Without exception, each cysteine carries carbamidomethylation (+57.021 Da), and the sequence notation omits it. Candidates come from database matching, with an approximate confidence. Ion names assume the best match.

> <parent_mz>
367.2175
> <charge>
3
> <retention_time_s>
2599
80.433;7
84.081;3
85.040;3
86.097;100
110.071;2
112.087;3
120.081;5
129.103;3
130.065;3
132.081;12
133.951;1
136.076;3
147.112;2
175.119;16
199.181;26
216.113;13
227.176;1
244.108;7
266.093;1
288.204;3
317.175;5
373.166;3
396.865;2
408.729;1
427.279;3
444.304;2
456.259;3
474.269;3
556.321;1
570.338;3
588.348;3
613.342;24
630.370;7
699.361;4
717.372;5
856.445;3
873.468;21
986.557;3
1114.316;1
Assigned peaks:
* 175.119 = y1
* 444.304 = y3
* 630.370 = y5
* 408.729 = y6^2+
* 873.468 = y7
* 986.557 = y8
* 227.176 = b2
* 427.279 = y3-NH3
* 556.321 = y4-NH3
* 613.342 = y5-NH3
* 856.445 = y7-NH3
* 199.181 = a2
* 216.113 = internal GW-CO
* 244.108 = internal GW
* 456.259 = internal GEIR
* 86.097 = imm(L/I)
* 112.087 = imm(R-NH3)
Possible sequences:
#1 LIGWGEIRR (very strong)
Modifications: none
Chemical formula: C50H82N16O12
Calculated mass: 1098.6298 Da
Precursor mass error: +0.8 ppm
Bonds covered: 6 of 8
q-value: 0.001
Protein: protein-synthesizing GTPase (A0A3Q0KJF0)
Taxon: Schistosoma mansoni
Order not fixed by the main ion series: G5-E6, I7-R8

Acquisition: Material from Schistosoma mansoni was analysed. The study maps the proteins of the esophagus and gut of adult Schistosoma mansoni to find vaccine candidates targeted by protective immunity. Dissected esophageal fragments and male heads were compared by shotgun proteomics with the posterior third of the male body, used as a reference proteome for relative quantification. Sample conditions: material: esophageal fragment; time: adult, 45 days after mouse infection. Proteolytic enzyme: trypsin.